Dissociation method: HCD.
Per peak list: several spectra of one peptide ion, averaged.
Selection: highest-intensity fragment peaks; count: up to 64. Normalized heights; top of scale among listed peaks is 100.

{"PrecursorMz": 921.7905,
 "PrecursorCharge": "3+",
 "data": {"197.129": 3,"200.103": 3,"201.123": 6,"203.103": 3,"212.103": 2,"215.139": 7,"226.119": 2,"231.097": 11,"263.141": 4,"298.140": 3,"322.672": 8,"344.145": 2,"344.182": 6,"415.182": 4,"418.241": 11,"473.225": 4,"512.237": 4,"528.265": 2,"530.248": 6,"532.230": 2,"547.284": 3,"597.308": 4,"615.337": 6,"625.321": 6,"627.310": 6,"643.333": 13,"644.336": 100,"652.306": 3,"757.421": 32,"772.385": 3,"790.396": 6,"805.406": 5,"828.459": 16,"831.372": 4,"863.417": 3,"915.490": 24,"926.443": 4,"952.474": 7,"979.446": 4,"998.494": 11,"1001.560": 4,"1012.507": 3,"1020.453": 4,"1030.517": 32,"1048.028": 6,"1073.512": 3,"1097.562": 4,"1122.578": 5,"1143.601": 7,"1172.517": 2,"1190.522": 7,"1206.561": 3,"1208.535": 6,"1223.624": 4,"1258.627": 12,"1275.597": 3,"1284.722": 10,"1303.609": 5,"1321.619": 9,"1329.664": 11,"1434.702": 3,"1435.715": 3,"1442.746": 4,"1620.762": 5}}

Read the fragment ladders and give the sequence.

Neutral precursor mass: 2762.350 Da, from m/z 921.7905 at charge 3+.

y-ion series, C-terminus onward, starting at 19.018 (water plus a proton):
y? 418.241: +399.223 = a gap of unknown composition
y? 547.284: +129.043 = E
y? 644.336: +97.052 = P
y? 757.421: +113.085 = L/I
y? 828.459: +71.038 = A
y? 915.490: +87.031 = S
y? 1030.517: +115.027 = D
y? 1143.601: +113.084 = L/I
y? 1258.627: +115.026 = D
y? 1329.664: +71.037 = A
y? 1442.746: +113.082 = L/I
Final y -> MH+: 1320.61 = a gap of unknown composition

b series, N-terminal end first, starting from the mass of a proton (1.007):
b2 231.097: +230.090 = possibly E + T, or M + V
b3 344.182: +113.085 = L/I
b4 473.225: +129.043 = E
b5 530.248: +57.023 = G
b6 643.333: +113.085 = L/I
b7 790.396: +147.063 = F
b9 1020.453: +230.057 = a mass that would fit D + D
b11 1208.535: +188.082 = possibly S + T
b12 1321.619: +113.084 = L/I
b13 1434.702: +113.083 = L/I
b? 1620.762: +186.060 = possibly W, or A + D, or E + G

From these steps alone: (230.090 Da)LEGLF(230.057 Da)(188.082 Da)LLADLDSALPE(399.223 Da). L = Leu or Ile.

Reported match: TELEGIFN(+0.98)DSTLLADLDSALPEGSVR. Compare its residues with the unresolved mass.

TE weighs 230.090, for the gap of 230.090.
N(+0.98)D weighs 230.054, for the gap of 230.057.
ST weighs 188.080, for the gap of 188.082.
GSVR weighs 399.223, for the gap of 399.223.
Calculated mass 2762.350 Da; observed 2762.350 Da.

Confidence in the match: 99%
Fragment matches: {"y6": 644.336, "y10": 1030.517, "y7": 757.421, "y9": 915.490, "y8": 828.459, "b6": 643.333, "y12": 1258.627, "b2": 231.097, "y4": 418.241, "y13": 1329.664, "b12": 1321.619, "y6 2+": 322.672, "y11": 1143.601, "b11-H2O": 1190.522, "int TL": 215.139, "b5": 530.248, "a6": 615.337, "b3": 344.182, "y6-NH3": 627.310, "b11": 1208.535, "b6-H2O": 625.321, "b7": 790.396, "b12-H2O": 1303.609, "b15": 1620.762, "b5-H2O": 512.237, "b4": 473.225, "y14": 1442.746, "b9": 1020.453, "int ADLD": 415.182, "y5": 547.284, "a2": 203.103, "int TL-H2O": 197.129, "b13 M+1": 1435.715, "b13": 1434.702, "b7-H2O": 772.385, "y10-H2O": 1012.507, "int DLD": 344.145}